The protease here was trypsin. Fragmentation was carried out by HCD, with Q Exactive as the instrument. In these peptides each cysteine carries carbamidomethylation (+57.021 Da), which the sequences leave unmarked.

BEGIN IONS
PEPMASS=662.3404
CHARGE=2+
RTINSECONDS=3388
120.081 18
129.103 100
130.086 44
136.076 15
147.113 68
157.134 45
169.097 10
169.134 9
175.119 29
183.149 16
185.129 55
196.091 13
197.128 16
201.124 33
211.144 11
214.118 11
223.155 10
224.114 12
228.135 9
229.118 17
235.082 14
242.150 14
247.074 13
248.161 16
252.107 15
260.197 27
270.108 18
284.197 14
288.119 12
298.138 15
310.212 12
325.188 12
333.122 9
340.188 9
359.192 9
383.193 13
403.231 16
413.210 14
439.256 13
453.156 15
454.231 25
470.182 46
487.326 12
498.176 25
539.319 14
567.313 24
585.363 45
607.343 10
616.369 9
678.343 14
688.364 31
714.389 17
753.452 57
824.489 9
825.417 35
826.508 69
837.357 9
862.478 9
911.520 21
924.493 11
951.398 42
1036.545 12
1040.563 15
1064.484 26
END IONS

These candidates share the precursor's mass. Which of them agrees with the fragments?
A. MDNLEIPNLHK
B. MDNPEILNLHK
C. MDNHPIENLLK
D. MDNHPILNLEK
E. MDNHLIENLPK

MDNHPIENLLK, option C. Matched b and y ions: 2 for A, 2 for B, 10 for C, 5 for D and 4 for E.

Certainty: 99%
Labelled peaks: 147.113 = y1; 260.197 = y2; 487.326 = y4; 616.369 = y5; 826.508 = y7; 247.074 = b2; 498.176 = b4; 837.357 = b7; 951.398 = b8; 1064.484 = b9; 129.103 = y1-18; 130.086 = y1-17; 333.122 = a3; 470.182 = a4; 340.188 = PIE internal; 454.231 = PIEN internal; 567.313 = PIENL internal